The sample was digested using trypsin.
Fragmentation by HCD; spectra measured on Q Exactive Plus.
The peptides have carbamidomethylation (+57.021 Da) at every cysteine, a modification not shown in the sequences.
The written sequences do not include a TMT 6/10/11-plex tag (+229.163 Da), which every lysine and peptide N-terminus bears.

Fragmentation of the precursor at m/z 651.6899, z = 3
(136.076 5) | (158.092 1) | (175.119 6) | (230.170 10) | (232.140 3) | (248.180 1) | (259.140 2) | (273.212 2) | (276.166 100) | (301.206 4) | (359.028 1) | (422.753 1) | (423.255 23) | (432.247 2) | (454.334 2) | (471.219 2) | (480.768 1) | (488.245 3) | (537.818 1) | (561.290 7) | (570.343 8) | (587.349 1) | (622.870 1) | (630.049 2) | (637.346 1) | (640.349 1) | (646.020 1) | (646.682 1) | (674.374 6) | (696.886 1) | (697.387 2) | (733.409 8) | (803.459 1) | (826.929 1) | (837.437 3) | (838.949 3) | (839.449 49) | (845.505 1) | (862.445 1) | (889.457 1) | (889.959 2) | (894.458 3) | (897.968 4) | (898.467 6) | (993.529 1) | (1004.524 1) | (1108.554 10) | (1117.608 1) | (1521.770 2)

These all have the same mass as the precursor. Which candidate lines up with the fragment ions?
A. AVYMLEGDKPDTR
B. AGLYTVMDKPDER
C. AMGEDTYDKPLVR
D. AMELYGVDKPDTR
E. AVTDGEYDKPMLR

Candidate D: AMELYGVDKPDTR. Matches (b and y ions) = 13 for A, 4 for B, 5 for C, 19 for D and 4 for E.

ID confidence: 0.99
Fragment assignments: immonium Y (136.076), y1-NH3 (158.092), y1 (175.119), whole tag (230.170), y2-NH3 (259.140), a1 (273.212), y2 (276.166), b1 (301.206), y5++ (423.255), b2 (432.247), y4-NH3 (471.219), y6++ (480.768), y4 (488.245), b3 (561.290), internal-DKP (570.343), y9++ (640.349), b4 (674.374), y10++ (696.886), y10++ isotope (697.387), b9++ (733.409), y12++ (826.929), b5 (837.437), b11++ (839.449), y5 (845.505), b6 (894.458), b7 (993.529), b8 (1108.554)